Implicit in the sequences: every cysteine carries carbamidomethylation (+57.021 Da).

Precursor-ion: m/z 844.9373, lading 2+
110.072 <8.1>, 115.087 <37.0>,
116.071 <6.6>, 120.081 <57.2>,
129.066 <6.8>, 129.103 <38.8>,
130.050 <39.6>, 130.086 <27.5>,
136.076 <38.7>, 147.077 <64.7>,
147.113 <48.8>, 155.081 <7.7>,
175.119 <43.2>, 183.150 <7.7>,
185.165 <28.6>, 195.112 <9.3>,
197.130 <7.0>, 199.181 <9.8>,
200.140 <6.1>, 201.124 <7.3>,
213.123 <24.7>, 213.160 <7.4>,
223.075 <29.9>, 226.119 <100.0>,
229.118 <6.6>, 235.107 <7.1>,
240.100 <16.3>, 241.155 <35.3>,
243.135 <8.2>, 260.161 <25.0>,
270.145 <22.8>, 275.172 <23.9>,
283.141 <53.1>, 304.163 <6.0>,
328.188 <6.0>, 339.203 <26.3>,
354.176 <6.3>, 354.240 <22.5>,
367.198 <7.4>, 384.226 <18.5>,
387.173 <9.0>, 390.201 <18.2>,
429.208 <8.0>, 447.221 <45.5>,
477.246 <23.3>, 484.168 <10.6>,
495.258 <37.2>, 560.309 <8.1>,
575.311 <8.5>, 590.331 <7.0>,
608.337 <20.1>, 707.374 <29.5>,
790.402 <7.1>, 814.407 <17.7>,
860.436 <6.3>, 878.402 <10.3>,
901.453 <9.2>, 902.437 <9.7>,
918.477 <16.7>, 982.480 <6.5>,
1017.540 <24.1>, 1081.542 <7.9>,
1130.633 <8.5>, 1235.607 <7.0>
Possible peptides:
1. [Formyl]-LAGPQLVQM[Oxidation]FIGDGAK (fairly confident)
Precursor error: -0.2 ppm
Neutral mass: 1687.860 Da
Assignments:
120.081  Imm-F
129.103  y1-H2O
130.086  y1-NH3
147.113  y1
195.112  b2-H2O
200.140  y2-H2O
201.124  y2-NH3
213.123  b2
226.119  int(AGP)
270.145  b3
275.172  y3
283.141  int(GPQ)
339.203  a4
354.176  int(AGPQ)
367.198  b4
390.201  y4
429.208  y5-H2O
447.221  y5
477.246  b5-H2O
495.258  b5
560.309  y6
590.331  b6-H2O
608.337  b6
707.374  y7
982.480  y9
1017.540  y10-CH4SO
1081.542  y10

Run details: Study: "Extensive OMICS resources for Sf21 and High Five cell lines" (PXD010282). Species in the dataset: Spodoptera frugiperda and Trichoplusia ni. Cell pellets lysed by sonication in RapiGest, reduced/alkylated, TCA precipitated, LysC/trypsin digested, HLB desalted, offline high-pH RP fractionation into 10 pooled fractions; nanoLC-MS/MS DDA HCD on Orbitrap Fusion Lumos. Peptides were generated by digestion with trypsin. Fragments with a clear isotope pattern were recalculated as singly charged ions.